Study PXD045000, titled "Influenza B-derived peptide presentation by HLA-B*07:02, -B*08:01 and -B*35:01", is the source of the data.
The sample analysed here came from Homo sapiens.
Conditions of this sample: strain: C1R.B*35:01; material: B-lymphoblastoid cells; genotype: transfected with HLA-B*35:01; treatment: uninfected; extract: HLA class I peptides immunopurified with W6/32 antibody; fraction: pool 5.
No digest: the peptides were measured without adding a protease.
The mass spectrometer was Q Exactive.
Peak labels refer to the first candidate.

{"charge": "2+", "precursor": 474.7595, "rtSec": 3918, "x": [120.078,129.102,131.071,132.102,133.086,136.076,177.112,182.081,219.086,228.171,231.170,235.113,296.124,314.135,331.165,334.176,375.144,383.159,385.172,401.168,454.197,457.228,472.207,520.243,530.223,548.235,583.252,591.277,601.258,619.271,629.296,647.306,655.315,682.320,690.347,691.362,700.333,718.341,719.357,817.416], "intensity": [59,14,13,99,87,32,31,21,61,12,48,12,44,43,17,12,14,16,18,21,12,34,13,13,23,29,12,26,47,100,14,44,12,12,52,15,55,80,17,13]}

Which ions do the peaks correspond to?
619.271 [b6] | 132.102 [y1] | 718.341 [b7] | 700.333 [b7-H2O] | 690.347 [a7] | 231.170 [y2] | 601.258 [b6-H2O] | 296.124 [internal PSE-H2O] | 647.306 [internal PSESFV] | 314.135 [internal PSE] | 548.235 [internal PSESF] | 591.277 [a6] | 401.168 [internal PSES] | 385.172 [b4] | 472.207 [b5] | 817.416 [b8] | 334.176 [internal SFV] | 454.197 [b5-H2O]

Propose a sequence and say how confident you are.
APSESFVVL
Estimated probability: 0.99

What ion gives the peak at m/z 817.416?
Identity of m/z 817.416: b8 - the first 8 residues (APSESFVV), charge 1+.

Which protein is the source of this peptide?
Ankyrin repeat domain-containing protein 13C (ANKRD13C, Q8N6S4), residues 286 to 294.

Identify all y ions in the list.
y1 and y2.